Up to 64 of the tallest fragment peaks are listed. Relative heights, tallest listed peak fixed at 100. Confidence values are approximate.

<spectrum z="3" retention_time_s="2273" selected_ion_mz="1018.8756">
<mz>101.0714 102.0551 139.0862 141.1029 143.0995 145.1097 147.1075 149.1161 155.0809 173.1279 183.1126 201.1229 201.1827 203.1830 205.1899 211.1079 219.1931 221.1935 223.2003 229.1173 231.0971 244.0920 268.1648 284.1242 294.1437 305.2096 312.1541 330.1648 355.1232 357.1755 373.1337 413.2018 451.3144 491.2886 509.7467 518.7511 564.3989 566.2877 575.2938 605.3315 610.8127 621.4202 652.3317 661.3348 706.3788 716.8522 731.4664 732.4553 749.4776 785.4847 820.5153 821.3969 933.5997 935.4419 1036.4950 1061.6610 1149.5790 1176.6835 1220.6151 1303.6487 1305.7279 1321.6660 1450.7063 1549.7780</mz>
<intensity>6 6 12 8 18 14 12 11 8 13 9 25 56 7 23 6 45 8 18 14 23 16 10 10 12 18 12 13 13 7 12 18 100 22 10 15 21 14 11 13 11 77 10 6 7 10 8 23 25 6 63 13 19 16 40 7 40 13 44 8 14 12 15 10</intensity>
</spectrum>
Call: (+304.21)-WNTDNTLATEVTVEDQLAQGLK(+304.21) (0.99)
Modified residues: an iTRAQ 8-plex tag on the N-terminus and an iTRAQ 8-plex tag on K22 | Chemical formula: C119[13C]14H216N34[15N]2O45 | Theoretical neutral mass: 3053.6131 Da | Precursor mass error: -2.6 ppm | Share of listed intensity explained: 67% | Backbone bonds with an ion: 19 of 21 | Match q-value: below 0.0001
Explained peaks: 451.31 is y1; 564.40 is y2; 621.42 is y3; 749.48 is y4; 820.52 is y5; 933.60 is y6; 1061.66 is y7; 1176.68 is y8; 1305.73 is y9; 491.29 is b1; 605.33 is b2; 706.38 is b3; 935.44 is b5; 1036.50 is b6; 1149.58 is b7; 1220.62 is b8; 1321.67 is b9; 1450.71 is b10; 1549.78 is b11; 731.47 is y4-H2O; 732.46 is y4-NH3; 1303.65 is b9-H2O; 173.13 is int VT-CO; 183.11 is int VT-H2O; 201.12 is int VT; 211.11 is int EV-H2O; 229.12 is int EV; 231.10 is int TE; 244.09 is int DQ; 312.15 is int TEV-H2O; 330.16 is int TEV; 355.12 is int EDQ-H2O; 357.18 is int DQL; 373.13 is int EDQ; 101.07 is immonium Q; 102.06 is immonium E; 305.21 is cleaved tag

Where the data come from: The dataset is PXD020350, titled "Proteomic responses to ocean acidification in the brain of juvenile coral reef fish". The origin of the sample is Acanthochromis polyacanthus. The sample: material: whole brain; time: juvenile, 5 weeks old; extract: protein, tryptic peptides, SCX fractionated; mixed channels: control and elevated CO2 (short-term, long-term, inter-generational) for sensitive and tolerant parental phenotypes. Proteins were proteolysed with trypsin. Acquisition was done on Q Exactive HF.